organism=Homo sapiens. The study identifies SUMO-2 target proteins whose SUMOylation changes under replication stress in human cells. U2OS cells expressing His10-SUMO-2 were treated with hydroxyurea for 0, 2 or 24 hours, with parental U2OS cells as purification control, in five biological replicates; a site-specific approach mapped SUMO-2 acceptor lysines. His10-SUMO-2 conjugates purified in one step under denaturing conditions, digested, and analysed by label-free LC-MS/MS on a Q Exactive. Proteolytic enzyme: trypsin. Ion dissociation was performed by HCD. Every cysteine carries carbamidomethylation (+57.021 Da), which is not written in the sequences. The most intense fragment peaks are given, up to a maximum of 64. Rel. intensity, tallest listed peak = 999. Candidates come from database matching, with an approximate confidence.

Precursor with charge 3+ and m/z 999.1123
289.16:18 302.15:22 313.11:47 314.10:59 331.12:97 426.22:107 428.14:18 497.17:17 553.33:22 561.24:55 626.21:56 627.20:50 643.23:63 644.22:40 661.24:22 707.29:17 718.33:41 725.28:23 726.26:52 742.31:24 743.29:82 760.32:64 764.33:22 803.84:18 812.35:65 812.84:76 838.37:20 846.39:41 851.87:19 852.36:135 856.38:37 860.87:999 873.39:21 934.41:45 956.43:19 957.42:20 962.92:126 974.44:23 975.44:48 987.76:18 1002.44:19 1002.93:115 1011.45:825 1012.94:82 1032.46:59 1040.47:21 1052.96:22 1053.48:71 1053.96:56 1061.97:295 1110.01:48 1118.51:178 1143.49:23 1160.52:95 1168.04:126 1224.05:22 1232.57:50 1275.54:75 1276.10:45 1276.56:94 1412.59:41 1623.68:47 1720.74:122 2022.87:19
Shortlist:
1) SNENSEVITPGFPPNHDQGEQYEHNR - secure
Modified residues: none
Molecular formula: C126H183N39O47
Explained intensity: 90%
Bond coverage: 20 of 25
Protein match: Zinc transporter ZIP10 (SLC39A10, Q9ULF5)
Measured neutral mass: 2994.315 Da
Residues the ladder does not order: S1-E3, P14-N15, Y22-E23, N25-R26
Annotated peaks: 289.16 is y2, 426.22 is y3, 718.33 is y5, 846.39 is y6, 975.44 is y7, 1032.46 is y8, 1160.52 is y9, 1275.54 is y10, 1412.59 is y11, 1623.68 is y13, 812.35 is y13++, 1720.74 is y14, 860.87 is y14++, 934.41 is y15++, 962.92 is y16++, 1011.45 is y17++, 1061.97 is y18++, 1118.51 is y19++, 1168.04 is y20++, 1232.57 is y21++, 1276.10 is y22++, 331.12 is b3, 661.24 is b6, 760.32 is b7, 873.39 is b8, 974.44 is b9, 1143.49 is y9-NH3, 803.84 is y13-NH3++, 851.87 is y14-H2O++, 852.36 is y14-NH3++, 1002.93 is y17-NH3++, 1052.96 is y18-H2O++, 1110.01 is y19-NH3++, 1224.05 is y21-NH3++, 313.11 is b3-H2O, 314.10 is b3-NH3, 428.14 is b4-NH3, 643.23 is b6-H2O, 644.22 is b6-NH3, 742.31 is b7-H2O, 743.29 is b7-NH3, 856.38 is b8-NH3, 956.43 is b9-H2O, 957.42 is b9-NH3, 1053.48 is b10-H2O, 1002.44 is b19-NH3++, 1276.56 is b23-H2O++, 302.15 is int PGF, 561.24 is int PPNHD